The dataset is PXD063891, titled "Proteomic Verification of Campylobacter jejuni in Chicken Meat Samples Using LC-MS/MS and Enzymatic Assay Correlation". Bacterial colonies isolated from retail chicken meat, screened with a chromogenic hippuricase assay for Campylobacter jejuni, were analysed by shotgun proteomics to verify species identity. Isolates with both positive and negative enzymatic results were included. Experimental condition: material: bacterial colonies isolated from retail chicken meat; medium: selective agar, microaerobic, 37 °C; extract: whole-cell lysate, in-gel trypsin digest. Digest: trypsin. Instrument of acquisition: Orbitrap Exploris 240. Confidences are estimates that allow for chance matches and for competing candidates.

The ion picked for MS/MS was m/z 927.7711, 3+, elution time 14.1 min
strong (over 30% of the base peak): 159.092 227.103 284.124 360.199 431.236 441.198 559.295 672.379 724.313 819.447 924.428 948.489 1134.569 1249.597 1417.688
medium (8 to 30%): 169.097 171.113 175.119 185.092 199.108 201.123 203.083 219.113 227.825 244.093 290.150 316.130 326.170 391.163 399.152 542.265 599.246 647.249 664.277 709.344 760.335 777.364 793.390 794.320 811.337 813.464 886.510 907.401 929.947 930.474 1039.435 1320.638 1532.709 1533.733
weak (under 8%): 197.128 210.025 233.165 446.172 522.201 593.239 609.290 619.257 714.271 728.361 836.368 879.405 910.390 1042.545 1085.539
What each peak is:
175.119 y1+
360.199 y3+
431.236 y4+
559.295 y5+
672.379 y6+
819.447 y7+
948.489 y8+
1134.569 y9+
1320.638 y11+
1417.688 y12+
709.344 y12++
219.113 b2+
290.150 b3+
664.277 b6+
811.337 b7+
924.428 b8+
1249.597 b11+
1532.709 b14+
542.265 y5-NH3+
930.474 y8-H2O+
647.249 b6-NH3+
794.320 b7-NH3+
907.401 b8-NH3+
169.097 internal-PA
199.108 internal-PE-CO
203.083 internal-AM
227.103 internal-PE
244.093 internal-NE
284.124 internal-DPA
316.130 internal-WE
326.170 internal-PEV
391.163 internal-NEF
399.152 internal-DPAD
441.198 internal-PEVD
446.172 internal-AMNE
522.201 internal-MNEF
599.246 internal-PADWE
609.290 internal-PEVDPA
159.092 imm. W
Top hit: FAAMNEFIPEVDPADWEFIQAGQR (99%)
Modified residues: none | Formula: C127H181N31O38S | Calculated monoisotopic mass: 2780.2905 Da | Precursor mass error: +0.4 ppm | Backbone bonds with an ion: 17 of 23 | Order taken from the database: F1-A2, M4-E6, P9-V11, G22-Q23